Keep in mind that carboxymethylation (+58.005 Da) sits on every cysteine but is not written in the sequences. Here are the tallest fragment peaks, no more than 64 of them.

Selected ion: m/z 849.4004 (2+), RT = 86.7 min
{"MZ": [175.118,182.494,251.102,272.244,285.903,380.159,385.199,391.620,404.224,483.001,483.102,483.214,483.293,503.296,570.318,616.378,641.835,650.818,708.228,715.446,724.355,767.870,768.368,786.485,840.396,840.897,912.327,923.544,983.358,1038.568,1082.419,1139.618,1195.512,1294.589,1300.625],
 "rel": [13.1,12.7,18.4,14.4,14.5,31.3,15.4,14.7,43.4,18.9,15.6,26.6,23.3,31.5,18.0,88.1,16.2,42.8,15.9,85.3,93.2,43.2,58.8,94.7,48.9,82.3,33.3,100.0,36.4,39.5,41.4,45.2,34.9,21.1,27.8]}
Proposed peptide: YSFCTDHAVLVQTR, probability 99%
Modifications: only the fixed ones | Formula: C74H112N20O24S | Share of listed intensity explained: 86% | Bond coverage: 12 of 13 | Neutral mass: 1696.786 Da
Assigned peaks: 175.118 y1 | 251.102 b2 | 380.159 b3-H2O | 404.224 y3 | 503.296 y4 | 570.318 y10++ | 616.378 y5 | 650.818 y11++ | 715.446 y6 | 724.355 y12++ | 767.870 y13++ | 768.368 y13++ iso1 | 786.485 y7 | 840.396 precursor-H2O++ | 840.897 precursor-NH3++ | 912.327 b7 | 923.544 y8 | 983.358 b8 | 1038.568 y9 | 1082.419 b9 | 1139.618 y10 | 1195.512 b10 | 1294.589 b11 | 1300.625 y11

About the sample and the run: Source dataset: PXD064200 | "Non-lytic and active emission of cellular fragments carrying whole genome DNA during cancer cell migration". The specimen is from Mus musculus. EV proteins from 200 ml conditioned medium; 20 µg in-gel stacking, DTT reduction, alkylation, trypsin; C18 nanoLC 3 h gradient; Orbitrap Fusion DDA, MS1 120k, HCD 15k, top speed. The protease here was trypsin. For these measurements the instrument was Orbitrap Fusion.